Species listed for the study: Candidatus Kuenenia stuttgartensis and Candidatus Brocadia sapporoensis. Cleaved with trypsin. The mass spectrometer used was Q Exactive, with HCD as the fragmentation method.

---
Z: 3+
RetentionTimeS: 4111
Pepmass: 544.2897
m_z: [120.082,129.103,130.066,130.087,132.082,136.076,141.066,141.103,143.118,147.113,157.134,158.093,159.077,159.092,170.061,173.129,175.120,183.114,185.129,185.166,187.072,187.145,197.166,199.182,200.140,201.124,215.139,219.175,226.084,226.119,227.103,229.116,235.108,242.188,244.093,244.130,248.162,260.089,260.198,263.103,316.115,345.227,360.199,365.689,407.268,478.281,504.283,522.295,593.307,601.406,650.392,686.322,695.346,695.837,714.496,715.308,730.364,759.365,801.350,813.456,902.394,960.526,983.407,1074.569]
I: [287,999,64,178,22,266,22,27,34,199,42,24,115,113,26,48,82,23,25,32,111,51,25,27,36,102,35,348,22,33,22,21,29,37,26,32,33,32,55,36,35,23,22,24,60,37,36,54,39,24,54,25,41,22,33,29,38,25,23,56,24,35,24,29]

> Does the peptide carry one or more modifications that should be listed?
Negative.

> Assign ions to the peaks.
147.11 (y1), 260.20 (y2), 407.27 (y3), 522.30 (y4), 650.39 (y5), 813.46 (y6), 960.53 (y7), 1074.57 (y8), 695.35 (y11²⁺), 242.19 (b2), 129.10 (y1-H2O), 130.09 (y1-NH3), 504.28 (y4-H2O), 593.31 (y9-H2O²⁺), 316.12 (int. DAE), 120.08 (immonium F), 136.08 (immonium Y)

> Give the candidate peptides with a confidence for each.
LKDAENFYKDFLK
Confidence: almost certain, 99%

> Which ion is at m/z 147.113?
The ion observed at m/z 147.113 is y1. It represents the last residue (K), charge 1+.

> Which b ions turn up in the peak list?
b2.

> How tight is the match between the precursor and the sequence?
The theoretical m/z is 544.2874, which gives an error of +4.3 ppm.